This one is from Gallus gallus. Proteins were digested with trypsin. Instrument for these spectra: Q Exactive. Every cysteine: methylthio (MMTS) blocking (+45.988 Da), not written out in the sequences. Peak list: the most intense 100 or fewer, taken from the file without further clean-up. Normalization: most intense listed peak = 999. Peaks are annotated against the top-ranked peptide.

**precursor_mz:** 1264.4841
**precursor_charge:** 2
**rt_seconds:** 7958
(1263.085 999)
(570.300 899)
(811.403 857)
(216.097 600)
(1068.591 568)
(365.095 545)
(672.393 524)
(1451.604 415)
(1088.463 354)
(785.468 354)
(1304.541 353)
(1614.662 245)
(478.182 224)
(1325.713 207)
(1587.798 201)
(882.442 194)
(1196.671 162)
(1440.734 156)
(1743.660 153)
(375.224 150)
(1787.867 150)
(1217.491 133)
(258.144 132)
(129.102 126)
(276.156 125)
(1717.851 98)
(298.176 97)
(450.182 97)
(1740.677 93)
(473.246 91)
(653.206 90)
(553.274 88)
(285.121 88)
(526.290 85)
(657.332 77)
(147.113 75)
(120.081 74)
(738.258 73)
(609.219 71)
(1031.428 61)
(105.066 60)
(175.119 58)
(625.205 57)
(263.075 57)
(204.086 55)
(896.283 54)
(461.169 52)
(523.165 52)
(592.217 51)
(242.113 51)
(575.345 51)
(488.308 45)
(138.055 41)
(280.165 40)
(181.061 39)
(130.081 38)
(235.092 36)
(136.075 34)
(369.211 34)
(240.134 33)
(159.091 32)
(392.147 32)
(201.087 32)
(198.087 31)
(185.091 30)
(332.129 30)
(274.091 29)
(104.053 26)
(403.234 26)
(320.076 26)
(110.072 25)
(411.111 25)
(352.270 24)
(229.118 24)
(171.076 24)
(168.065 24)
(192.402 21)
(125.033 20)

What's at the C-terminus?
It is arginine (R).

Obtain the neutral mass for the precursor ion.
2526.954 Da, where the mass equals 2 times (m/z − 1.00728).

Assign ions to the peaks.
175.119 = y1 +R, 473.246 = y4 +PNS, 570.300 = y5 +P, 657.332 = y6 +S, 811.403 = y8 +PG, 882.442 = y9 +A, 1031.428 = y10 +C, 1088.463 = y11 +G, 1217.491 = y12 +E, 1304.541 = y13 +S, 1451.604 = y14 +F, 1614.662 = y15 +Y, 523.165 = b5, 553.274 = y5-NH3, 242.113 = b3-H2O, 653.206 = b6-NH3, 896.283 = b8-H2O, 392.147 = internal FDE, 120.081 = imm. F, 136.075 = imm. Y

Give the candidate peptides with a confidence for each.
TGTCNFDEYFSEGCAPGSPPNSR
Estimated probability: 99%
Apparently also in the isolation window: SQCIMEAEFDEKPADLPSLVEK, charge 2, m/z 1263.08; its peaks: 147.113 = y1, 216.097 = b2, 276.156 = y2, 365.095 = b3, 375.224 = y3, 478.182 = b4, 488.308 = y4, 609.219 = b5, 672.393 = y6, 738.258 = b6, 1068.591 = y10